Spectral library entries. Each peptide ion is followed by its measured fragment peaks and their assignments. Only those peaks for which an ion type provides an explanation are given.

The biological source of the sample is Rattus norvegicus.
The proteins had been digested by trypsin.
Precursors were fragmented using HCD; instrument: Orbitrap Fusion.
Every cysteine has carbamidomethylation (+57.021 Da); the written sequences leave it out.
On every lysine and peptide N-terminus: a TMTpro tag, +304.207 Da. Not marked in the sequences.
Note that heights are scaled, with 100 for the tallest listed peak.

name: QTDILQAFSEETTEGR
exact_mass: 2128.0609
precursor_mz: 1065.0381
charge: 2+
ions:
- mass: 120.081
  i: 6.75
  ann: "F immonium"
- mass: 158.092
  i: 6.82
  ann: "y1-NH3"
- mass: 175.119
  i: 22.77
  ann: "y1"
- mass: 215.114
  i: 4.75
  ann: "y2-NH3"
- mass: 232.140
  i: 31.54
  ann: "y2"
- mass: 242.150
  i: 4.54
  ann: "internal LQ"
- mass: 305.215
  i: 23.99
  ann: "intact tag"
- mass: 361.183
  i: 5.35
  ann: "y3"
- mass: 405.278
  i: 13.40
  ann: "a1"
- mass: 433.273
  i: 52.54
  ann: "b1"
- mass: 462.230
  i: 6.31
  ann: "y4"
- mass: 506.324
  i: 5.25
  ann: "a2"
- mass: 534.320
  i: 9.37
  ann: "b2"
- mass: 563.278
  i: 31.25
  ann: "y5"
- mass: 649.348
  i: 100.00
  ann: "b3"
- mass: 692.321
  i: 23.03
  ann: "y6"
- mass: 734.438
  i: 4.04
  ann: "a4"
- mass: 762.432
  i: 40.67
  ann: "b4"
- mass: 821.363
  i: 4.85
  ann: "y7"
- mass: 847.520
  i: 4.21
  ann: "a5"
- mass: 875.516
  i: 29.20
  ann: "b5"
- mass: 908.396
  i: 17.44
  ann: "y8"
- mass: 975.583
  i: 3.90
  ann: "a6"
- mass: 1003.575
  i: 24.30
  ann: "b6"
- mass: 1055.465
  i: 19.52
  ann: "y9"
- mass: 1056.032
  i: 15.75
  ann: "parent-H2O(2+)"
- mass: 1074.611
  i: 16.31
  ann: "b7"
- mass: 1126.503
  i: 21.39
  ann: "y10"
- mass: 1221.678
  i: 7.78
  ann: "b8"
- mass: 1237.533
  i: 5.50
  ann: "y11-NH3"
- mass: 1254.560
  i: 18.29
  ann: "y11"
- mass: 1367.643
  i: 23.01
  ann: "y12"
- mass: 1480.727
  i: 35.29
  ann: "y13"
- mass: 1595.757
  i: 5.13
  ann: "y14"
- mass: 1696.804
  i: 17.18
  ann: "y15"
Confidence: 99%

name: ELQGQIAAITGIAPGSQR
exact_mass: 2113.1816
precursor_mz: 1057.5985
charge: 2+
ions:
- mass: 158.092
  i: 7.40
  ann: "y1-NH3"
- mass: 175.119
  i: 30.53
  ann: "y1"
- mass: 226.118
  i: 8.64
  ann: "internal APG"
- mass: 305.215
  i: 49.32
  ann: "intact tag"
- mass: 406.262
  i: 25.65
  ann: "a1"
- mass: 434.257
  i: 100.00
  ann: "b1"
- mass: 447.231
  i: 8.95
  ann: "y4"
- mass: 519.346
  i: 14.18
  ann: "a2"
- mass: 527.257
  i: 41.27
  ann: "y5-NH3"
- mass: 544.284
  i: 58.41
  ann: "y5"
- mass: 547.341
  i: 38.72
  ann: "b2"
- mass: 598.294
  i: 15.56
  ann: "y6-NH3"
- mass: 615.321
  i: 24.13
  ann: "y6"
- mass: 675.400
  i: 51.71
  ann: "b3"
- mass: 732.420
  i: 14.32
  ann: "b4"
- mass: 785.425
  i: 16.95
  ann: "y8"
- mass: 832.484
  i: 16.74
  ann: "a5"
- mass: 860.479
  i: 44.55
  ann: "b5"
- mass: 886.474
  i: 28.25
  ann: "y9"
- mass: 973.563
  i: 18.98
  ann: "b6"
- mass: 999.559
  i: 17.77
  ann: "y10"
- mass: 1044.602
  i: 19.69
  ann: "b7"
- mass: 1070.595
  i: 19.02
  ann: "y11"
- mass: 1071.600
  i: 24.36
  ann: "y11+i"
- mass: 1115.639
  i: 13.72
  ann: "b8"
- mass: 1141.631
  i: 24.80
  ann: "y12"
- mass: 1142.635
  i: 34.41
  ann: "y12+i"
- mass: 1228.720
  i: 8.88
  ann: "b9"
- mass: 1254.712
  i: 11.04
  ann: "y13"
- mass: 1255.720
  i: 15.55
  ann: "y13+i"
- mass: 1439.795
  i: 21.23
  ann: "y15"
- mass: 1550.832
  i: 8.91
  ann: "y16-NH3"
Confidence: 99%

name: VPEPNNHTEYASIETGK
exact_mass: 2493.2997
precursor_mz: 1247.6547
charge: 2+
ions:
- mass: 212.103
  i: 2.74
  ann: "internal PN"
- mass: 227.102
  i: 2.73
  ann: "internal PE"
- mass: 305.214
  i: 26.07
  ann: "intact tag"
- mass: 326.146
  i: 5.93
  ann: "internal PNN"
- mass: 376.288
  i: 46.85
  ann: "a1"
- mass: 404.283
  i: 100.00
  ann: "b1"
- mass: 451.320
  i: 16.13
  ann: "y1"
- mass: 463.206
  i: 4.70
  ann: "internal PNNH"
- mass: 508.342
  i: 15.60
  ann: "y2"
- mass: 564.252
  i: 4.41
  ann: "internal PNNHT"
- mass: 602.383
  i: 6.05
  ann: "a3"
- mass: 609.389
  i: 22.05
  ann: "y3"
- mass: 630.378
  i: 25.07
  ann: "b3"
- mass: 689.299
  i: 4.53
  ann: "internal PEPNNH"
- mass: 693.294
  i: 4.53
  ann: "internal PNNHTE"
- mass: 720.420
  i: 3.43
  ann: "y4-H2O"
- mass: 738.431
  i: 19.38
  ann: "y4"
- mass: 761.397
  i: 3.57
  ann: "y11-H2O(2+)"
- mass: 770.404
  i: 4.03
  ann: "y11(2+)"
- mass: 778.885
  i: 2.69
  ann: "b11(2+)"
- mass: 851.515
  i: 5.82
  ann: "y5"
- mass: 923.964
  i: 4.77
  ann: "y14-H2O(2+)"
- mass: 924.458
  i: 7.09
  ann: "y14-NH3(2+)"
- mass: 932.971
  i: 11.21
  ann: "y14(2+)"
- mass: 938.547
  i: 16.48
  ann: "y6"
- mass: 1009.585
  i: 12.90
  ann: "y7"
- mass: 1037.508
  i: 3.73
  ann: "y16-NH3(2+)"
- mass: 1046.019
  i: 12.45
  ann: "y16(2+)"
- mass: 1092.576
  i: 3.13
  ann: "b7"
- mass: 1172.645
  i: 7.20
  ann: "y8"
- mass: 1301.689
  i: 4.08
  ann: "y9"
- mass: 1322.660
  i: 4.66
  ann: "b9"
- mass: 1402.738
  i: 9.72
  ann: "y10"
- mass: 1539.796
  i: 3.00
  ann: "y11"
- mass: 1864.936
  i: 5.12
  ann: "y14"
Confidence: 99%

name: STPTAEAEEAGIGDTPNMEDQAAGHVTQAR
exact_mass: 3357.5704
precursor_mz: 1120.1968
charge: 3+
ions:
- mass: 143.118
  i: 8.50
  ann: "internal GI-CO"
- mass: 171.113
  i: 8.04
  ann: "internal GI"
- mass: 173.092
  i: 7.87
  ann: "internal TA"
- mass: 175.119
  i: 22.73
  ann: "y1"
- mass: 183.076
  i: 11.35
  ann: "internal AE-H2O"
- mass: 201.087
  i: 51.96
  ann: "internal AE"
- mass: 212.103
  i: 33.93
  ann: "internal PN"
- mass: 241.082
  i: 8.79
  ann: "internal EE-H2O"
- mass: 246.156
  i: 24.74
  ann: "y2"
- mass: 259.092
  i: 24.71
  ann: "internal EE"
- mass: 274.103
  i: 13.33
  ann: "internal GDT"
- mass: 312.119
  i: 18.71
  ann: "internal EAE-H2O"
- mass: 330.130
  i: 30.74
  ann: "internal EAE"
- mass: 343.144
  i: 13.29
  ann: "internal PNM"
- mass: 374.215
  i: 19.50
  ann: "y3"
- mass: 392.247
  i: 32.09
  ann: "b1"
- mass: 399.188
  i: 11.49
  ann: "internal PTAE"
- mass: 465.299
  i: 8.41
  ann: "a2"
- mass: 472.186
  i: 11.97
  ann: "internal PNME"
- mass: 475.262
  i: 73.72
  ann: "y4"
- mass: 475.283
  i: 16.45
  ann: "b2-H2O"
- mass: 493.294
  i: 76.12
  ann: "b2"
- mass: 510.770
  i: 9.98
  ann: "y10-H2O(2+)"
- mass: 511.263
  i: 10.43
  ann: "y10-NH3(2+)"
- mass: 574.331
  i: 47.91
  ann: "y5"
- mass: 587.213
  i: 17.77
  ann: "internal PNMED"
- mass: 673.384
  i: 16.07
  ann: "b4-H2O"
- mass: 691.394
  i: 50.87
  ann: "b4"
- mass: 711.390
  i: 31.91
  ann: "y6"
- mass: 762.432
  i: 69.18
  ann: "b5"
- mass: 768.411
  i: 75.61
  ann: "y7"
- mass: 804.367
  i: 8.46
  ann: "y15-NH3(2+)"
- mass: 812.878
  i: 42.14
  ann: "y15(2+)"
- mass: 839.448
  i: 68.27
  ann: "y8"
- mass: 863.402
  i: 14.94
  ann: "y16(2+)"
- mass: 863.479
  i: 8.59
  ann: "a6"
- mass: 891.474
  i: 100.00
  ann: "b6"
- mass: 910.485
  i: 52.96
  ann: "y9"
- mass: 962.511
  i: 60.61
  ann: "b7"
- mass: 1021.517
  i: 14.08
  ann: "y10-NH3"
- mass: 1038.543
  i: 49.72
  ann: "y10"
- mass: 1091.553
  i: 41.17
  ann: "b8"
- mass: 1153.570
  i: 36.99
  ann: "y11"
- mass: 1220.596
  i: 32.35
  ann: "b9"
- mass: 1282.613
  i: 28.62
  ann: "y12"
- mass: 1291.634
  i: 22.40
  ann: "b10"
- mass: 1348.654
  i: 35.38
  ann: "b11"
- mass: 1413.654
  i: 13.60
  ann: "y13"
- mass: 1461.738
  i: 9.52
  ann: "b12"
- mass: 1624.748
  i: 41.89
  ann: "y15"
- mass: 1725.796
  i: 8.39
  ann: "y16"
- mass: 1897.845
  i: 12.33
  ann: "y18"
Confidence: 99%

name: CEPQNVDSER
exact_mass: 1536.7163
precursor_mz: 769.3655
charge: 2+
ions:
- mass: 158.092
  i: 7.40
  ann: "y1-NH3"
- mass: 175.119
  i: 48.39
  ann: "y1"
- mass: 304.162
  i: 5.97
  ann: "y2"
- mass: 305.215
  i: 9.42
  ann: "intact tag"
- mass: 340.162
  i: 13.65
  ann: "internal PQN"
- mass: 373.183
  i: 3.73
  ann: "y3-H2O"
- mass: 374.168
  i: 4.44
  ann: "y3-NH3"
- mass: 391.194
  i: 100.00
  ann: "y3"
- mass: 437.250
  i: 7.46
  ann: "a1"
- mass: 439.230
  i: 6.13
  ann: "internal PQNV"
- mass: 465.245
  i: 25.04
  ann: "b1"
- mass: 489.195
  i: 8.26
  ann: "y4-NH3"
- mass: 506.220
  i: 8.24
  ann: "y4"
- mass: 554.257
  i: 8.90
  ann: "internal PQNVD"
- mass: 566.293
  i: 13.11
  ann: "a2"
- mass: 594.288
  i: 45.27
  ann: "b2"
- mass: 702.305
  i: 5.86
  ann: "y6-NH3"
- mass: 719.333
  i: 7.54
  ann: "y6"
- mass: 760.854
  i: 4.82
  ann: "parent-NH3(2+)"
- mass: 819.400
  i: 10.22
  ann: "b4"
- mass: 927.416
  i: 6.32
  ann: "y8-NH3"
- mass: 933.440
  i: 5.38
  ann: "b5"
- mass: 944.443
  i: 60.08
  ann: "y8"
- mass: 1032.510
  i: 3.46
  ann: "b6"
- mass: 1073.483
  i: 4.45
  ann: "y9"
- mass: 1147.537
  i: 8.41
  ann: "b7"
Confidence: 99%

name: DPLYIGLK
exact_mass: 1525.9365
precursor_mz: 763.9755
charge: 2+
ions:
- mass: 136.076
  i: 3.59
  ann: "Y immonium"
- mass: 183.149
  i: 4.94
  ann: "internal PL-CO"
- mass: 211.144
  i: 7.11
  ann: "internal PL"
- mass: 305.214
  i: 14.82
  ann: "intact tag"
- mass: 374.207
  i: 11.05
  ann: "internal PLY"
- mass: 420.241
  i: 100.00
  ann: "b1"
- mass: 451.320
  i: 36.67
  ann: "y1"
- mass: 487.292
  i: 1.86
  ann: "internal PLYI"
- mass: 517.294
  i: 4.34
  ann: "b2"
- mass: 544.313
  i: 2.88
  ann: "internal PLYIG"
- mass: 564.404
  i: 11.18
  ann: "y2"
- mass: 602.383
  i: 7.39
  ann: "a3"
- mass: 621.425
  i: 43.65
  ann: "y3"
- mass: 630.378
  i: 17.75
  ann: "b3"
- mass: 734.509
  i: 18.05
  ann: "y4"
- mass: 793.441
  i: 24.63
  ann: "b4"
- mass: 897.572
  i: 10.99
  ann: "y5"
- mass: 906.525
  i: 13.60
  ann: "b5"
- mass: 963.546
  i: 7.62
  ann: "b6"
- mass: 1076.631
  i: 3.68
  ann: "b7"
- mass: 1107.709
  i: 21.18
  ann: "y7"
Confidence: 99%